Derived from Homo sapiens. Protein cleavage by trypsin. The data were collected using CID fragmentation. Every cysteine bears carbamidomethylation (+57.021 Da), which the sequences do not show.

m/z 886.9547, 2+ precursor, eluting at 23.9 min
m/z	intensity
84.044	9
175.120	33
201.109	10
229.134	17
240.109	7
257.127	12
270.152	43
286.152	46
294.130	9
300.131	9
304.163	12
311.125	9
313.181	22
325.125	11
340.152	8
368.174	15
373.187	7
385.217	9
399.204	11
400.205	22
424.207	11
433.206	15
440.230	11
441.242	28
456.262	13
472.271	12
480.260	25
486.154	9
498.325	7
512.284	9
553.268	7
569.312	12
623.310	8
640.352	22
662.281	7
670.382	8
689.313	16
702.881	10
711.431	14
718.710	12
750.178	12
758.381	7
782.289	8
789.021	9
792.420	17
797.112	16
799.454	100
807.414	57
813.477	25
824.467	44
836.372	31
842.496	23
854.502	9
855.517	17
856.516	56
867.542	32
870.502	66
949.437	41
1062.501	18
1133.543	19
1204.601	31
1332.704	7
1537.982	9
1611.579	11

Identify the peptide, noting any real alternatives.
LAQQQAALLM[Oxidation]QQEER
P(correct): 0.99
Alternatives: none found

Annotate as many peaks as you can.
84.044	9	E-H2O immonium
175.120	33	y1
201.109	10	none
229.134	17	none
240.109	7	none
257.127	12	none
270.152	43	none
286.152	46	y2-H2O
294.130	9	none
300.131	9	none
304.163	12	y2
311.125	9	none
313.181	22	b3
325.125	11	none
340.152	8	none
368.174	15	none
373.187	7	none
385.217	9	none
399.204	11	none
400.205	22	none
424.207	11	none
433.206	15	y3
440.230	11	none
441.242	28	b4
456.262	13	none
472.271	12	none
480.260	25	none
486.154	9	none
498.325	7	none
512.284	9	none
553.268	7	none
569.312	12	b5
623.310	8	b6-NH3
640.352	22	b6
662.281	7	none
670.382	8	none
689.313	16	y5
702.881	10	none
711.431	14	none
718.710	12	none
750.178	12	none
758.381	7	none
782.289	8	none
789.021	9	none
792.420	17	none
797.112	16	none
799.454	100	none
807.414	57	none
813.477	25	none
824.467	44	b8
836.372	31	y6
842.496	23	none
854.502	9	none
855.517	17	none
856.516	56	none
867.542	32	none
870.502	66	none
949.437	41	y7
1062.501	18	none
1133.543	19	y9
1204.601	31	y10
1332.704	7	none
1537.982	9	none
1611.579	11	none

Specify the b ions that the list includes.
b3, b4, b5, b6 and b8.

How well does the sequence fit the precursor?
The theoretical value, m/z 886.9516, yields a relative error of +3.5 ppm.

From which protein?
Splicing factor 3B subunit 2 (SF3B2, Q13435), residues 149 to 163.